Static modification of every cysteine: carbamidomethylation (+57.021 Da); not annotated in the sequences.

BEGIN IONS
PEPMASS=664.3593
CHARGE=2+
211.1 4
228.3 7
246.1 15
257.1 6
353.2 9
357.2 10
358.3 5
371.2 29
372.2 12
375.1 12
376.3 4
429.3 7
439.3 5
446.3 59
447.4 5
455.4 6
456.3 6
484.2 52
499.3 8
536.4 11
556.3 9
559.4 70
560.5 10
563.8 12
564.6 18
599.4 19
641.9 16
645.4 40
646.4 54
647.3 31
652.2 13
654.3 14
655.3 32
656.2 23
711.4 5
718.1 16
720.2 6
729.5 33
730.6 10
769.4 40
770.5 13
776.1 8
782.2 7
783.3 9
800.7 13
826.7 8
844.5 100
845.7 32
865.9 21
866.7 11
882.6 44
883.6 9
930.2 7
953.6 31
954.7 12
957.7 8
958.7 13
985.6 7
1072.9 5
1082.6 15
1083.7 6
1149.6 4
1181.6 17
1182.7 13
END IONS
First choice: [Formyl]-DLNLDGIIAEVK - probable, 90%
Mods: formylation on the N-terminus
Chemical formula: C58H98N14O21
Theoretical neutral mass: 1326.7031 Da
Precursor error: +0.7 ppm
Backbone bonds with an ion: 9 of 11
Assignments: 228.3 is y2-18, 246.1 is y2, 257.1 is b2, 353.2 is b3-18, 357.2 is y3-18, 371.2 is b3, 375.1 is y3, 376.3 is y3 isotope, 429.3 is y4-17, 446.3 is y4, 447.4 is y4 isotope, 456.3 is a4, 484.2 is b4, 536.4 is y10^2+, 559.4 is y5, 560.5 is y5 isotope, 599.4 is b5, 655.3 is precursor-18^2+, 711.4 is y7-18, 729.5 is y7, 730.6 is y7 isotope, 769.4 is b7, 770.5 is b7 isotope, 844.5 is y8, 845.7 is y8 isotope, 882.6 is b8, 883.6 is b8 isotope, 953.6 is b9, 954.7 is b9 isotope, 957.7 is y9, 1082.6 is b10, 1083.7 is b10 isotope, 1181.6 is b11, 1182.7 is b11 isotope

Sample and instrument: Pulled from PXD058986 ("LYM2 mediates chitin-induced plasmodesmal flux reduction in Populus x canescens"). This one is from Populus tremula x Populus alba. Sample details: strain: INRA 717-1B4; material: leaf; extract: chitin bead affinity pull-down, SDS-PAGE gel slice in-gel tryptic digest. Proteolytic enzyme: trypsin. Source instrument: LTQ Orbitrap Velos. Fragment masses are of low resolution, good to about 0.5 m/z.